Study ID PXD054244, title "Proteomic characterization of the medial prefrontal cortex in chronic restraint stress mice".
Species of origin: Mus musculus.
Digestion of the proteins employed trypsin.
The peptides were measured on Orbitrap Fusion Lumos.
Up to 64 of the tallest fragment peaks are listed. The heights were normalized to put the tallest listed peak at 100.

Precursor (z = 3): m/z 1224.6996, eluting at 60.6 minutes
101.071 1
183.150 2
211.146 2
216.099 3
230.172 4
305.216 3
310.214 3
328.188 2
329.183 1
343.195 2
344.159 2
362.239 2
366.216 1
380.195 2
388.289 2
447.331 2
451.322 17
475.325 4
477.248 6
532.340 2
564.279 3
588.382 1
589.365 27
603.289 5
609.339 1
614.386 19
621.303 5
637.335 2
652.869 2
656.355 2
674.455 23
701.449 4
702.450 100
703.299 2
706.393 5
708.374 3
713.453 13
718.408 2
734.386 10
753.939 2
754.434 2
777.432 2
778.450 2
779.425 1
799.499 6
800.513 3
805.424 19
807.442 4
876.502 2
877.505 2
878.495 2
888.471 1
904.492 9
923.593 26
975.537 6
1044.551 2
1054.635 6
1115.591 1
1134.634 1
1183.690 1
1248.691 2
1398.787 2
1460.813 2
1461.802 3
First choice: [TMTpro]-GLGGIPPPGQSGLAVASALVDISQQMPIVYK[TMTpro]
Posterior probability: 90%
Formula: C154[13C]14H277N37[15N]4O47S
Theoretical neutral mass: 3671.0617 Da
Precursor mass error: +4.1 ppm
Explained intensity: 70%
Protein match: Attractin (Atrn, Q9WU60)
Residues: 1377-1407
Precursor neutral mass: 3671.077 Da
Peak labels: b5 at 702.450; b4 at 589.365; y5 at 923.593; a5 at 674.455; y2 at 614.386; y1 at 451.322; y3 at 713.453; b6 at 799.499; y6 at 1054.635; PPPGQ internal at 477.248; b2 at 475.325; intact tag at 305.216; PPPGQS internal at 564.279; QS internal at 216.099; PIV internal at 310.214; IP internal at 211.146; IP-CO internal at 183.150; PPGQ internal at 380.195; b3 at 532.340; a2 at 447.331; SQQ internal at 344.159; LVD internal at 328.188; b1 at 362.239; b11-NH3 at 1248.691; immonium Q at 101.071; ISQ internal at 329.183